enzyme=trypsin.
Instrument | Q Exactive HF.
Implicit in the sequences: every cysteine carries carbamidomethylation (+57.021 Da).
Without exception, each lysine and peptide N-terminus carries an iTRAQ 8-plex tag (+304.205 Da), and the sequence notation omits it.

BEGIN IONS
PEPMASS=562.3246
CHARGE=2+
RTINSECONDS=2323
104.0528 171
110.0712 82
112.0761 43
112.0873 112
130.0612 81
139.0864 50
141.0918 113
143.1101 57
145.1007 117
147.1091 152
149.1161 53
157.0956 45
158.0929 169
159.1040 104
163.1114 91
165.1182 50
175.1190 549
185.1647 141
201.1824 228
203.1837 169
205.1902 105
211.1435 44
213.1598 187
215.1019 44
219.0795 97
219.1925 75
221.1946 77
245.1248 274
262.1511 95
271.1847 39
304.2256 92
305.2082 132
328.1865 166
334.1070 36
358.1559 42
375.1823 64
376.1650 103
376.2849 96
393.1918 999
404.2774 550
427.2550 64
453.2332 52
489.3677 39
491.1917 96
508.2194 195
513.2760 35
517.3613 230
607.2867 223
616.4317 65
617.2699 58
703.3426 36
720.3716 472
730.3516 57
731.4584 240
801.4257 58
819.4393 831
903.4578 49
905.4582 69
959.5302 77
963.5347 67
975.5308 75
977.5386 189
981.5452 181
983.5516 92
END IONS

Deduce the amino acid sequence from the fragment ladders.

Given a precursor m/z of 562.3246 and a charge of 2+, the neutral mass equals 1122.635 Da.

Starting from water plus a proton (19.018), the y series reads from the C-terminus:
y1 175.1190: +156.1012 = R
y2 262.1511: +87.0321 = S
y3 393.1918: +131.0407 = M
y4 508.2194: +115.0276 = D
y5 607.2867: +99.0673 = V
y6 720.3716: +113.0849 = L/I
From the last y ion to the intact peptide (MH+): 403.27 = V with the terminal +304.21

Here is the b series, read from the N-terminus and starting from a proton (1.007):
b1 404.2774: +403.2701 = V with the terminal +304.21
b2 517.3613: +113.0839 = L/I
b3 616.4317: +99.0704 = V
b4 731.4584: +115.0267 = D
Going from the last b ion to the whole peptide (MH+ minus water): 374.17 = an unresolved gap

VLVDMSR, calculated mass 1122.637 Da, is the peptide that was matched. The ladders do not distinguish L from I.

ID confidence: 0.99
Matched peaks: y1 +R at 175.1190; y2 +S at 262.1511; y3 +M at 393.1918; y4 +D at 508.2194; y5 +V at 607.2867; y6 +L at 720.3716; b1 +V at 404.2774; b2 +L at 517.3613; b3 +V at 616.4317; b4 +D at 731.4584; y1-NH3 at 158.0929; y2-NH3 at 245.1248; y3-H2O at 375.1823; y3-NH3 at 376.1650; y4-NH3 at 491.1917; y6-NH3 at 703.3426; a1 at 376.2849; a2 at 489.3677; int(LV-CO) at 185.1647; int(LV) at 213.1598; int(VD) at 215.1019; int(MS) at 219.0795; int(LVD) at 328.1865; int(DMS) at 334.1070; imm. M at 104.0528; imm. R-NH3 at 112.0873